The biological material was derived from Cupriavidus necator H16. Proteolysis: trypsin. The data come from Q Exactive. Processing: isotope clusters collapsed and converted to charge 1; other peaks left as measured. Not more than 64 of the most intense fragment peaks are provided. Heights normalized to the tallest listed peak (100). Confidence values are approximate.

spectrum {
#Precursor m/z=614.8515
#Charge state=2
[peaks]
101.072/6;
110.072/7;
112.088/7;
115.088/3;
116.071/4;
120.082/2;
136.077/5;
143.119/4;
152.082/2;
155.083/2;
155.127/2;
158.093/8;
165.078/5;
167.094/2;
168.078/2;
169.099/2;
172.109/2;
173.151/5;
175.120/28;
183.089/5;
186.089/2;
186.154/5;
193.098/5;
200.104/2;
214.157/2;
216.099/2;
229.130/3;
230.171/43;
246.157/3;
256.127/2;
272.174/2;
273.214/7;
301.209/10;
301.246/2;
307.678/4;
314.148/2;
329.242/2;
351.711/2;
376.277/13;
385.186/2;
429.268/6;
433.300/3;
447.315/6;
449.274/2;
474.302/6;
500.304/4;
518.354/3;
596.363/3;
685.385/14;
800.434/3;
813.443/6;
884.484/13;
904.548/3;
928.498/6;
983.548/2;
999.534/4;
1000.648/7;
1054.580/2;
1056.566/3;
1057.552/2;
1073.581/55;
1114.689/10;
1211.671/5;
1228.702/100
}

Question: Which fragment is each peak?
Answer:
175.120: y1
246.157: y2
800.434: y8
928.498: y9
301.209: b1
429.268: b2
500.304: b3
685.385: b5
813.443: b6
884.484: b7
983.548: b8
1054.580: b9
158.093: y1-NH3
229.130: y2-NH3
273.214: a1
1228.702: precursor
314.148: QAN internal
385.186: QANA internal
101.072: imm. Q
112.088: imm. R-NH3
230.171: intact tag

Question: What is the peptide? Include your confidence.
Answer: (tmt)-AQANAQAVAR (99%)

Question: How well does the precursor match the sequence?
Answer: Theoretical m/z 614.8516; mass error -0.2 ppm.

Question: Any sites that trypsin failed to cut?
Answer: Count: 0.

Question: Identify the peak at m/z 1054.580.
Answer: At m/z 1054.580 the ion is b9, which denotes the first 9 residues (AQANAQAVA), charge 1+.